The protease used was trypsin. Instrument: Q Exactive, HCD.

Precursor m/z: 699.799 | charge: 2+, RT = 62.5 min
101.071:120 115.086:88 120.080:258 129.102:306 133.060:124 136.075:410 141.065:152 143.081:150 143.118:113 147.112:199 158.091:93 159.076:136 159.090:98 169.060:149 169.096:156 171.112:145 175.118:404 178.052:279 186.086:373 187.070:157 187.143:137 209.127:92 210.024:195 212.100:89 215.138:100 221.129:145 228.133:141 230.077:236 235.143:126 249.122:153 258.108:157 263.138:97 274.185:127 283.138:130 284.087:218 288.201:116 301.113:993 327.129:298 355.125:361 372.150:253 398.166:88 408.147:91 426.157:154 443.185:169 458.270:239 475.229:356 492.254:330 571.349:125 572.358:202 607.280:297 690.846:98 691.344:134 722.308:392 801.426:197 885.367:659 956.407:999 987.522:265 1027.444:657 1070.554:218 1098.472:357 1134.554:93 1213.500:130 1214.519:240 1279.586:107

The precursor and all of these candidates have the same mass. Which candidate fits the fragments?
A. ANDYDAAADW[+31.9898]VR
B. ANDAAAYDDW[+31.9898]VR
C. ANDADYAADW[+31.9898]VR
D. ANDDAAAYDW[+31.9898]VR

Choice B, ANDAAAYDDW[+31.9898]VR. A count of matched b and y ions gives 8 for A, 14 for B, 10 for C and 8 for D.

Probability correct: 90%
Assigned peaks: 115.086 AA-CO internal | 136.075 Imm-Y | 143.081 AA internal | 158.091 a2 | 159.076 DA-CO internal | 159.090 Imm-W | 169.060 b2-NH3 | 175.118 y1 | 186.086 b2 | 187.070 DA internal | 230.077 ND internal | 258.108 DAA internal | 274.185 y2 | 284.087 b3-NH3 | 301.113 b3 | 355.125 b4-NH3 | 372.150 b4 | 426.157 b5-NH3 | 443.185 b5 | 475.229 y3-NH3 | 492.254 y3 | 607.280 y4 | 722.308 y5 | 885.367 y6 | 956.407 y7 | 1027.444 y8 | 1098.472 y9 | 1213.500 y10